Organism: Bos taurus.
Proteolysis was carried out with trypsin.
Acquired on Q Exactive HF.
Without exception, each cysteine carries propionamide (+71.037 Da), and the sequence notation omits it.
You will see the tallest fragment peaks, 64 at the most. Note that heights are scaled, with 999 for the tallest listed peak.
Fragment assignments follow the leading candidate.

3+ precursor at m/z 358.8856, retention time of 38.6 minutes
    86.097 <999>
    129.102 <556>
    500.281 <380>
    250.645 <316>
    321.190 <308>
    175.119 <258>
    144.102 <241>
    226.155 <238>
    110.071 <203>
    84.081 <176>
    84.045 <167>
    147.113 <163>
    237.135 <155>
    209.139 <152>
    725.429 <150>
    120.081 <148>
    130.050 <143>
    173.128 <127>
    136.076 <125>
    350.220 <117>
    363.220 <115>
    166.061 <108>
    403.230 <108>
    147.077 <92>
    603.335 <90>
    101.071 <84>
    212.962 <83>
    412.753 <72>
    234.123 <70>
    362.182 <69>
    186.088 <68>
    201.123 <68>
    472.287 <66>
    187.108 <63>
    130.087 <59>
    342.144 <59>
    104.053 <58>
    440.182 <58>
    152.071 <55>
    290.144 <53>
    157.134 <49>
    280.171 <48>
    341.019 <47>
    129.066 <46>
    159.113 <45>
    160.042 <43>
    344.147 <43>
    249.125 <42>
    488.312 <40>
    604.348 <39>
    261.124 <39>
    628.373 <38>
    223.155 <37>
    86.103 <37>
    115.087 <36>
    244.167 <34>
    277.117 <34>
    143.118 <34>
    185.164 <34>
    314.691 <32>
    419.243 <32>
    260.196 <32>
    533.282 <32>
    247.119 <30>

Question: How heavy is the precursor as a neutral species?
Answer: (m/z − 1.00728) × 3 = 1073.635 Da.

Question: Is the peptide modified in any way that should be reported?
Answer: No, none.

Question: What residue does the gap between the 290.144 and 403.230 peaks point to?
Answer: Taking the difference yields 113.086, in agreement with leucine or isoleucine (L/I), residue mass 113.084.

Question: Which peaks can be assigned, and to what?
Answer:
175.12 → y1 +R
290.14 → y2 +D
403.23 → y3 +L
500.28 → y4 +P
250.65 → y4^2
628.37 → y5 +K
314.69 → y5^2
725.43 → y6 +P
363.22 → y6^2
412.75 → y7^2 +V
321.19 → y8^3 +H
350.22 → b3 +IHV
223.16 → a2
84.08 → imm(K-17)
86.10 → imm(L/I)
110.07 → imm(H)

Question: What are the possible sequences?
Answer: IHVPKPLDR - very high